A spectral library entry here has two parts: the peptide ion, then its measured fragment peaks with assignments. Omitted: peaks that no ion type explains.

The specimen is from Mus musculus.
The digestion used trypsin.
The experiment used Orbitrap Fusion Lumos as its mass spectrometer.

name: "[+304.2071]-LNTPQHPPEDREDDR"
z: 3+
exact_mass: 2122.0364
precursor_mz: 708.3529
mass_to_charge: [110.071, 175.119, 290.146, 305.214, 345.663, 418.300, 532.341, 564.749, 633.388, 858.498, 967.561, 995.558, 1110.485, 1111.472, 1833.904, 1948.919]
I: [362, 838, 999, 111, 144, 107, 109, 219, 391, 507, 169, 274, 230, 244, 487, 253]
assignment: ["H immonium", "y1", "y2", "whole tag", "y5 2+", "b1", "b2", "y9 2+", "b3", "b5", "a6", "b6", "y9-H2O", "y9-NH3", "b13", "b14"]
Assignment confidence: 99%